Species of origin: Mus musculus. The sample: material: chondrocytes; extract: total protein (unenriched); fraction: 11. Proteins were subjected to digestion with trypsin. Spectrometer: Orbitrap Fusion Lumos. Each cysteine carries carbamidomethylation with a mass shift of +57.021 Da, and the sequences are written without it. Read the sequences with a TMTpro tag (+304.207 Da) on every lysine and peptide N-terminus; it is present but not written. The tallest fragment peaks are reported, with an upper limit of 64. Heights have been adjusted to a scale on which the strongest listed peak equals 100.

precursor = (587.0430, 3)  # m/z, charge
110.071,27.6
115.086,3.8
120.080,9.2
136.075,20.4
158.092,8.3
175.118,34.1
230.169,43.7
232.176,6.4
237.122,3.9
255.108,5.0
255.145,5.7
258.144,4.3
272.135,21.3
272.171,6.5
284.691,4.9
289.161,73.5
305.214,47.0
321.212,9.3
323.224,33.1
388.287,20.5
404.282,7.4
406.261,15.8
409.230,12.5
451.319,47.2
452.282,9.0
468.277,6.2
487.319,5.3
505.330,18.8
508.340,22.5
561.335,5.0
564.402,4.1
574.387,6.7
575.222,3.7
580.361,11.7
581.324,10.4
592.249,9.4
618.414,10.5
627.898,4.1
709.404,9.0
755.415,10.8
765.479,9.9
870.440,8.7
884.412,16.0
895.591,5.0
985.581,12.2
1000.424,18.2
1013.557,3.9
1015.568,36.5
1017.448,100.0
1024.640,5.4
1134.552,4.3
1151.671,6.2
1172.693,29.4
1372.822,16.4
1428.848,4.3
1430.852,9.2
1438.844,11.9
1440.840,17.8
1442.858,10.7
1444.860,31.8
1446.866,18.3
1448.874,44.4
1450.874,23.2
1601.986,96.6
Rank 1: TVIKEEK
Match probability: 90%
Chemical formula: C61[13C]21H142N12[15N]6O22; Monoisotopic mass: 1758.1073 Da; Mass error: -0.1 ppm; Intensity explained: 15%; Protein's organism: Mus musculus; Neutral mass: 1758.107 Da; Stretches of unproven order: none
Fragment assignments: tag ion = 305.214, b1 = 406.261, y1 = 451.319, b2-18 = 487.319, b2 = 505.330, y2 = 580.361, b3 = 618.414, y5^2 = 627.898, y3 = 709.404